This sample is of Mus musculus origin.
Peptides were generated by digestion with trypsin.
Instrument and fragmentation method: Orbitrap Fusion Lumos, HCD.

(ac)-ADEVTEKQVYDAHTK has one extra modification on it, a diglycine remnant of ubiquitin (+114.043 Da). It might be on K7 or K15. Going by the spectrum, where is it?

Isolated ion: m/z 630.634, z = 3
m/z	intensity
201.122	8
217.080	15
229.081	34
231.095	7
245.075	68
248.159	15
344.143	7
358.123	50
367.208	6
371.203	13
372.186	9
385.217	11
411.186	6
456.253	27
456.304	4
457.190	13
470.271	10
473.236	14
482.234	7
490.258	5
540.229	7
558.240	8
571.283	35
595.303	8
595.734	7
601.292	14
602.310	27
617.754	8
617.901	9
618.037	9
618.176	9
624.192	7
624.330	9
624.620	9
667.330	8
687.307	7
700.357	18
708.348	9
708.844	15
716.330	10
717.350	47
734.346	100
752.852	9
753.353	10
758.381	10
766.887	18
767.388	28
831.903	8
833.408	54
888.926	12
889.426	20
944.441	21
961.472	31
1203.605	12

The residue carrying it is K7: (ac)-ADEVTEK(gg)QVYDAHTK. Putting the modification on K7 matches y5 at 571.283, y6 at 734.346 and y7 at 833.408; putting it on K15 does not.

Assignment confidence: confident
Peak identities: [(248.159, "y2"), (385.217, "y3"), (456.253, "y4"), (571.283, "y5"), (734.346, "y6"), (833.408, "y7"), (961.472, "y8"), (1203.605, "y9"), (602.310, "y9++"), (717.350, "y11++"), (766.887, "y12++"), (888.926, "y14++"), (229.081, "b2"), (358.123, "b3"), (457.190, "b4"), (558.240, "b5"), (367.208, "y3-H2O"), (716.330, "y6-H2O"), (944.441, "y8-NH3"), (708.348, "y11-H2O++"), (708.844, "y11-NH3++"), (758.381, "y12-NH3++"), (540.229, "b5-H2O"), (624.620, "precursor-H2O+++"), (201.122, "int(VT)"), (217.080, "int(DE-CO)"), (231.095, "int(TE)"), (245.075, "int(DE)"), (344.143, "int(DEV)"), (371.203, "int(K(gg)Q)"), (372.186, "int(EK(gg))"), (470.271, "int(K(gg)QV)"), (473.236, "int(TEK(gg))"), (601.292, "int(TEK(gg)Q)"), (767.388, "y12++ 13C"), (889.426, "y14++ 13C")]